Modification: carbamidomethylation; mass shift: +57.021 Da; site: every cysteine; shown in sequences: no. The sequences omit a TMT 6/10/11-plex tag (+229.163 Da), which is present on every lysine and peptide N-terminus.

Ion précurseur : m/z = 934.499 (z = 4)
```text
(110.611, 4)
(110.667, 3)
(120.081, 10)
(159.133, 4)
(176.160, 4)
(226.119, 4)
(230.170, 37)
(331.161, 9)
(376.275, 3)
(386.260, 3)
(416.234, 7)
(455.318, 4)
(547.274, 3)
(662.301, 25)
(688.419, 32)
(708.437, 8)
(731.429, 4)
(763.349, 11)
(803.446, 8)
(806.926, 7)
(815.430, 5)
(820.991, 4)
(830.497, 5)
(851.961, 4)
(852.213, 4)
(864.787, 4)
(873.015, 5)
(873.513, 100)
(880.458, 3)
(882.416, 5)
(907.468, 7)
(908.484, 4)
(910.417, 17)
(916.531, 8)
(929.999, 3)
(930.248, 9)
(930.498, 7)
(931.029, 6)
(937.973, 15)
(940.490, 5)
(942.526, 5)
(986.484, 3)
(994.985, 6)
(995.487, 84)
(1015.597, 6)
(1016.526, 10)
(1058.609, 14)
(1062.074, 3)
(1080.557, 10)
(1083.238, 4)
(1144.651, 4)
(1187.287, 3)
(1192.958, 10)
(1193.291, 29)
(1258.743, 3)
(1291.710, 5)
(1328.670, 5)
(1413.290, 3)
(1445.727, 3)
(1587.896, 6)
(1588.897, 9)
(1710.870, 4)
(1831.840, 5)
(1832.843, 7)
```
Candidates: {"GEMDTFPTFKFDDPKFEVIDKPQS": "99%"}
Theoretical neutral mass: 3733.9725 Da
Explained intensity: 74%
Bond coverage: 16 of 23
Source protein: ATP synthase peripheral stalk subunit F6, mitochondrial (Atp5pf, P97450)
Residues: 85-108
Measured neutral mass: 3733.967 Da
Annotated peaks:
| m/z | ion |
|---|---|
| 331.16 | y3+ |
| 688.42 | y4+ |
| 803.45 | y5+ |
| 916.53 | y6+ |
| 1015.60 | y7+ |
| 1144.65 | y8+ |
| 1291.71 | y9+ |
| 873.51 | y11++ |
| 931.03 | y12++ |
| 1062.07 | y14++ |
| 1413.29 | y18++ |
| 942.53 | y18+++ |
| 416.23 | b2+ |
| 547.27 | b3+ |
| 662.30 | b4+ |
| 763.35 | b5+ |
| 910.42 | b6+ |
| 806.93 | b10++ |
| 880.46 | b11++ |
| 937.97 | b12++ |
| 995.49 | b13++ |
| 815.43 | b15+++ |
| 907.47 | b17+++ |
| 940.49 | b18+++ |
| 1016.53 | b20+++ |
| 986.48 | b13-H2O++ |
| 882.42 | a6+ |
| 930.00 | parent-H2O++++ |
| 930.25 | parent-NH3++++ |
| 226.12 | internal PQ |
| 455.32 | internal PK |
| 731.43 | internal PKFE |
| 830.50 | internal PKFEV |
| 120.08 | Imm-F |
| 230.17 | tag ion |
| 930.50 | parent-NH3++++ M+1 |

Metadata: The sample is from Mus musculus. Experimental condition: strain: C57BL/6N; sex: male and female mixed in TMT set. Proteolysis was carried out with trypsin. Acquired on Orbitrap Exploris 240 with HCD.